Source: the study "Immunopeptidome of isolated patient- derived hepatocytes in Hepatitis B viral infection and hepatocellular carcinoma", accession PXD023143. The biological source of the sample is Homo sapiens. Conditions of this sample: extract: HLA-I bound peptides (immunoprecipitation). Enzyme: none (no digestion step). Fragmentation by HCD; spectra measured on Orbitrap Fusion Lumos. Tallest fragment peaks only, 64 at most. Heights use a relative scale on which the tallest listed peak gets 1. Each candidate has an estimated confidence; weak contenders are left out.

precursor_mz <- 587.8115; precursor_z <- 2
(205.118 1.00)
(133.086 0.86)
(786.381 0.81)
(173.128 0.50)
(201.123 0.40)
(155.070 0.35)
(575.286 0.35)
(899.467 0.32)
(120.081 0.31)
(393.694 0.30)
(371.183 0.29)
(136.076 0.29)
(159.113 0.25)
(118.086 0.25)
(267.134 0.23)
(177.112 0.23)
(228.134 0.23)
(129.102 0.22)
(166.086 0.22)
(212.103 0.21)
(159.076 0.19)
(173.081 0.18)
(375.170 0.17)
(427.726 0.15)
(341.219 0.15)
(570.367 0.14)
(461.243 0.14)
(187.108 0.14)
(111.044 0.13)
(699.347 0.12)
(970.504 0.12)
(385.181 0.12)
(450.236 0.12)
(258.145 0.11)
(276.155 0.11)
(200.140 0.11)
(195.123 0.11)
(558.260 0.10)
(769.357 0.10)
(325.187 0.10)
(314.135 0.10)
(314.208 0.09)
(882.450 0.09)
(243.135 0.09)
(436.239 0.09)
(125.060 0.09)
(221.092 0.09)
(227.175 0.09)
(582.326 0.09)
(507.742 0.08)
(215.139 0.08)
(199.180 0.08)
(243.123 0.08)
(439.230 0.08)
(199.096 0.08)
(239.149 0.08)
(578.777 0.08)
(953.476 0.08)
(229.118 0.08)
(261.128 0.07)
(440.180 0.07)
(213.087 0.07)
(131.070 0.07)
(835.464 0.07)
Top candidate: TVLM(+15.99)NPNIASV
Estimated confidence: 0.99
Lower-ranked matches: -
Molecular formula: C50H87N13O17S
Calculated monoisotopic mass: 1173.6064 Da
Protein: Carbamoyl-phosphate synthase [ammonia], mitochondrial (CPS1, P31327)
Residues: 459-469
Taxon: Homo sapiens
Residues whose order the peaks leave open: T1-V2, P6-N7
Fragment ions:
205.118  y2
786.381  b7
173.128  a2
201.123  b2
575.286  b5
899.467  b8
118.086  y1
375.170  internal LM(+15.99)N
461.243  b4
187.108  y2-H2O
970.504  b9
258.145  y3-H2O
276.155  y3
558.260  b5-NH3
769.357  b7-NH3
325.187  internal PNI
314.208  b3
582.326  y6-H2O
439.230  internal NPNI
953.476  b9-NH3
835.464  b8-CH4SO